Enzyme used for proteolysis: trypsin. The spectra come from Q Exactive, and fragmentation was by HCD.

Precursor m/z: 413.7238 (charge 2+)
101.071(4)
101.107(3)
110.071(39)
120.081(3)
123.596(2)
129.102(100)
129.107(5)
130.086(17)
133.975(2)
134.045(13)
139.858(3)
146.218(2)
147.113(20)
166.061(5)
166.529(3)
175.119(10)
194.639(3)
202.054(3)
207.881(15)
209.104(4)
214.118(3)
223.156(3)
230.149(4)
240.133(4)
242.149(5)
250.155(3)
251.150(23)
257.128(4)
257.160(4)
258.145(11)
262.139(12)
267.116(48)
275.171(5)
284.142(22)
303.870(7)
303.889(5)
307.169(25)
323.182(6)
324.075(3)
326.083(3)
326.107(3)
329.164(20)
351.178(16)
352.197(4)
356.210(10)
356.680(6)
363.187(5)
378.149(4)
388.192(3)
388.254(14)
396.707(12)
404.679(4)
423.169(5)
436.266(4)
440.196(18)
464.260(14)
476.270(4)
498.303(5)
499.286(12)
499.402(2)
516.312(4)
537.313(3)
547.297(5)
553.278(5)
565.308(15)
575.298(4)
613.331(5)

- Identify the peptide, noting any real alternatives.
  GGVHLTKD (0.98)

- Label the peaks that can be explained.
  134.045: y_1
262.139: y_2
363.187: y_3
476.270: y_4
613.331: y_5
307.169: y_5^2
214.118: b_3
351.178: b_4
464.260: b_5
565.308: b_6
547.297: b_6-18
323.182: a_4
436.266: a_5
537.313: a_6
352.197: internal HLT
101.107: immonium K
110.071: immonium H

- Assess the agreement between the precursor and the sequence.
  Referenced to the computed m/z of 413.7245, the error is -1.7 ppm.

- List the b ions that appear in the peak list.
  b3, b4, b5 and b6.